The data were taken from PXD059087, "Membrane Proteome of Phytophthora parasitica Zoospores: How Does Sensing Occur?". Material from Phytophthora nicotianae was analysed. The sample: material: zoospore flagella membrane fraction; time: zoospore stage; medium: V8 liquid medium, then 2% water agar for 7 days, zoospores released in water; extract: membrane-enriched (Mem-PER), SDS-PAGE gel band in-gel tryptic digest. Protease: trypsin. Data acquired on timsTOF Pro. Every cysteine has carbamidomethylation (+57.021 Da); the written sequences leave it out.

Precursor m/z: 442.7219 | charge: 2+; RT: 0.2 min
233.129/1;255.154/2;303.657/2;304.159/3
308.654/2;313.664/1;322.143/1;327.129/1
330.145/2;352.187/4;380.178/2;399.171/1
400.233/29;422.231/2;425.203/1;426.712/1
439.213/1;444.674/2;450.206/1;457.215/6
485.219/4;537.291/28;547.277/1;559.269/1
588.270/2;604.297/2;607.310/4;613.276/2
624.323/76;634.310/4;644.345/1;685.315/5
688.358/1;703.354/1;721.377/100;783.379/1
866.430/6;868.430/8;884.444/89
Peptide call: YPSHGAPR (high, 99%)
Mods: none
Molecular formula: C39H57N13O11
Calculated monoisotopic mass: 883.4300 Da
Share of listed intensity explained: 84%
Cleavages seen: 5 of 7
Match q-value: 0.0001
Neutral mass: 883.429 Da
Order not shown by the fragments: G5-A6, P7-R8
Matched peaks: 233.129 is a2, 303.657 is y6-H2O++, 330.145 is b3-H2O, 352.187 is y7-H2O++, 400.233 is y4, 485.219 is b4, 537.291 is y5, 613.276 is b6, 624.323 is y6, 721.377 is y7, 884.444 is precursor